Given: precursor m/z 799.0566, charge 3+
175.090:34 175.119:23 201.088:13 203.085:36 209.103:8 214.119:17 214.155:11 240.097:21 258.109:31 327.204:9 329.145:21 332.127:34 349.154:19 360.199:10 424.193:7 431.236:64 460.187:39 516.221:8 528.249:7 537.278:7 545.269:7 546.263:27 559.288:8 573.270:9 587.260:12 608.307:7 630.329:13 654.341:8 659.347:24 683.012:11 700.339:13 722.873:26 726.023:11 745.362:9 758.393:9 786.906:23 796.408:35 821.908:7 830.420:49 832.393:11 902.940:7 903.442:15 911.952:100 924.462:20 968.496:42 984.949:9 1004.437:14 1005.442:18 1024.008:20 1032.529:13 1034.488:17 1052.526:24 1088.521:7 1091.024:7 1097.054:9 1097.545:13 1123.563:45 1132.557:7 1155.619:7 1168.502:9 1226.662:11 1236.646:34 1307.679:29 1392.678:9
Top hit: MAEQIYSGAHALAQQHLDAGQR (confidence 99%)
Mods: none | Theoretical neutral mass: 2394.1499 Da | Mass error: -0.8 ppm | Share of listed intensity explained: 76% | Bonds covered: 20 of 21 | Precursor neutral mass: 2394.148 Da | Order not fixed by the main ion series: G20-Q21
Fragment assignments: y1 at 175.119; y3 at 360.199; y4 at 431.236; y5 at 546.263; y6 at 659.347; y7 at 796.408; y8 at 924.462; y9 at 1052.526; y10 at 1123.563; y11 at 1236.646; y12 at 1307.679; y12^2+ at 654.341; y13^2+ at 722.873; y14^2+ at 758.393; y15^2+ at 786.906; y16^2+ at 830.420; y17^2+ at 911.952; y18^2+ at 968.496; y19^2+ at 1032.529; y20^2+ at 1097.054; y21^2+ at 1132.557; b2 at 203.085; b3 at 332.127; b4 at 460.187; b5 at 573.270; y5-H2O at 528.249; y16-NH3^2+ at 821.908; y17-H2O^2+ at 902.940; y17-NH3^2+ at 903.442; y19-NH3^2+ at 1024.008; y20-NH3^2+ at 1088.521; a2 at 175.090; internal AE at 201.088; internal AH at 209.103; internal EQ-H2O at 240.097; internal EQ at 258.109; internal AEQ at 329.145

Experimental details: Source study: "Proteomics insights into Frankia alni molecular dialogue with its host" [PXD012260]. Taxonomy: Frankia alni ACN14a. Experimental condition: strain: ACN14a. Digested with trypsin. Mass spectrometer: Q Exactive.